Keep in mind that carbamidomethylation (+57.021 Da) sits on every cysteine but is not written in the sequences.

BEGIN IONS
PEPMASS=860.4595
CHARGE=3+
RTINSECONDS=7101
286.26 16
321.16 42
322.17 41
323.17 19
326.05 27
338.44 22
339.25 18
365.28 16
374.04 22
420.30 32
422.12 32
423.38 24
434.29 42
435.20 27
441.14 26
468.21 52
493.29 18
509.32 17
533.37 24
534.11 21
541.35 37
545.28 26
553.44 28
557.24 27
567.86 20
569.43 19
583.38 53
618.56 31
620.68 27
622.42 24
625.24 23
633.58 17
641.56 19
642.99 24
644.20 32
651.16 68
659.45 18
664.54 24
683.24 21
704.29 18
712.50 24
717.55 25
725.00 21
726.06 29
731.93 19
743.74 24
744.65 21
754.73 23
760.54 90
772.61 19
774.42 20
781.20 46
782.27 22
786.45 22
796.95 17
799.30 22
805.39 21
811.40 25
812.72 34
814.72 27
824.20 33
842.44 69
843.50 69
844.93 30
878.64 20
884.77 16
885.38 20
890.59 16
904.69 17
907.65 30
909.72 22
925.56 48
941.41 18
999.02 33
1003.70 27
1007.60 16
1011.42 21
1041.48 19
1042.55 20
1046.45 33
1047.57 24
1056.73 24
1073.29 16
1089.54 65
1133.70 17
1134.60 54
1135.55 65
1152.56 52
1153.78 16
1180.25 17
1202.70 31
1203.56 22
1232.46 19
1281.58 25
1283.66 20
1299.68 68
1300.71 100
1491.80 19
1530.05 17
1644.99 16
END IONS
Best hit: [Gln->pyro-Glu]-QKVEDGLGDLNKPLSNQNLVTWK [99%]
Molecular formula: C114H183N31O37
Error: +6.8 ppm
Protein match: Uncharacterized protein YadE (yadE, P31666)
Protein positions: 87-109
Organism: Escherichia coli
Neutral mass: 2578.357 Da
Order taken from the database: Q1-E4, G6-G8, L10-N11, S15-Q17, N18-L19, T21-K23
Fragment annotation: 434.29 is y3 | 533.37 is y4 | 760.54 is y6 | 1089.54 is y9 | 545.28 is y9++ | 1202.70 is y10 | 1299.68 is y11 | 885.38 is y15++ | 999.02 is y18++ | 1056.73 is y19++ | 468.21 is b4 | 583.38 is b5 | 925.56 is b9 | 1152.56 is b11 | 567.86 is b11-H2O++ | 1203.56 is y10 iso1

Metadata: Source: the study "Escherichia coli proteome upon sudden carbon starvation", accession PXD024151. Organism of origin: Escherichia coli. Experimental condition: material: cells. The digest was prepared with trypsin. The spectra come from LTQ Orbitrap Elite, and fragmentation was by CID. Fragment tolerance: 0.5 m/z.